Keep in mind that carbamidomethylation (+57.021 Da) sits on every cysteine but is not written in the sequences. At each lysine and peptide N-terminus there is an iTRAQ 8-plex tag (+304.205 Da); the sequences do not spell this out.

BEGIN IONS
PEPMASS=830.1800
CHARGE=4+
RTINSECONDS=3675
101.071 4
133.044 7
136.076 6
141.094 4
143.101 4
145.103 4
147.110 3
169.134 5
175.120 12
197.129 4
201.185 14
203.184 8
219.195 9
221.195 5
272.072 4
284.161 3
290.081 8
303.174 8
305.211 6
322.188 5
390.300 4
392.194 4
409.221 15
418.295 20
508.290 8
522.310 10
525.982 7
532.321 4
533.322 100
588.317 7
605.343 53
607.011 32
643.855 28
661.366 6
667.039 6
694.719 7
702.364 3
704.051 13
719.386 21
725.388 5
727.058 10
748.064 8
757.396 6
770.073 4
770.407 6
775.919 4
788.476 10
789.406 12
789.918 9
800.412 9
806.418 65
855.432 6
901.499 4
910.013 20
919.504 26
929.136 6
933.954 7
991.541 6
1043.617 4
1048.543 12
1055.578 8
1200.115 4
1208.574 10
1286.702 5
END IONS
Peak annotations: 175.120: y1 +R; 322.188: y2 +F; 409.221: y3 +S; 508.290: y4 +V; 605.343: y5 +P; 303.174: y5^2+; 719.386: y6 +N; 806.418: y7 +S; 919.504: y8 +I; 1048.543: y9 +E; 1208.574: y10 +C; 929.136: y21^3+; 418.295: b1 +I; 533.322: b2 +D; 788.476: b8^2+; 525.982: b8^3+; 910.013: b11^2+ +AGD; 607.011: b11^3+; 991.541: b12^2+ +Y; 661.366: b12^3+; 1055.578: b13^2+ +Q; 704.051: b13^3+; 757.396: b14^3+ +C; 1200.115: b15^2+ +E; 800.412: b15^3+; 392.194: y3-NH3; 588.317: y5-NH3; 702.364: y6-NH3; 901.499: y8-H2O; 390.300: a1; 169.134: internal PV-CO; 197.129: internal PV; 272.072: internal CE-H2O; 284.161: internal PVS; 290.081: internal CE; 1043.617: internal PIKRED; 101.071: imm(Q); 133.044: imm(C(cam)); 136.076: imm(Y); 305.211: intact tag
Call: IDPIKREDAGDYQCEISNPVSFR (near certain, 99%)
PTMs: only the fixed ones
Elemental formula: C130[13C]14H229N39[15N]2O46S
Error: -1.9 ppm
Intensity explained: 75%
Backbone bonds with an ion: 15 of 22
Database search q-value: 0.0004
Neutral mass: 3316.691 Da
Residues whose order the peaks leave open: P3-D8, A9-D11

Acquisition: Taxon: Rattus rattus. Experimental condition: material: INS-1E insulinoma cells; strain: INS-1E. Digested with trypsin. Instrument = LTQ Orbitrap Velos; fragmentation = HCD.